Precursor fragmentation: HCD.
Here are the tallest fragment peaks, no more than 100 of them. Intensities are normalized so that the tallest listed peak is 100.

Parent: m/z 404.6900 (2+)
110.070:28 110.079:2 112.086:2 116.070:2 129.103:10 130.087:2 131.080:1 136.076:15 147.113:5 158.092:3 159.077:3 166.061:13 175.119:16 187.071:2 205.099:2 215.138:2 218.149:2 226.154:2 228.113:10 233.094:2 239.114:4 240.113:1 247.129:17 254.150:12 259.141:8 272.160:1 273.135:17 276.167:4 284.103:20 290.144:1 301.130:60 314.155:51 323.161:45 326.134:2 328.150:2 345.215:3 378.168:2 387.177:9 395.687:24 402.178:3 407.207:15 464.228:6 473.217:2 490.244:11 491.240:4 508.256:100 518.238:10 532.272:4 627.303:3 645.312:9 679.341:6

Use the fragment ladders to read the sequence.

Precursor: m/z 404.6900; charge: 2+; neutral mass: 807.365 Da.

For the y series, read from the C-terminus and start from water plus a proton (19.018):
y1 175.119: +156.101 = R
y2 276.167: +101.048 = T
y3 407.207: +131.040 = M
y4 508.256: +101.049 = T
y5 645.312: +137.056 = H
Subtract the last y ion from the whole peptide (MH+): 163.06 = Y

b ladder as read from the N-terminus, with a proton (1.007) as the base:
b2 301.130: +300.123 = tentatively H + Y, or N + W, order unknown
b3 402.178: +101.048 = T
What remains between the final b ion and the whole peptide (MH+, less water)? 388.18 = a gap, left open

Answer: the peptide is YHTMTR, with calculated mass 807.370 Da.

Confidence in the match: very likely
Annotated peaks:
mz,ion
175.12,y1
276.17,y2
407.21,y3
508.26,y4
645.31,y5
323.16,y5++
301.13,b2
402.18,b3
158.09,y1-NH3
259.14,y2-NH3
490.24,y4-H2O
627.30,y5-H2O
314.16,y5-H2O++
273.14,a2
395.69,parent-H2O++
205.10,internal TM-CO
233.09,internal TM
239.11,internal HT
110.07,immonium H
112.09,immonium R-NH3
136.08,immonium Y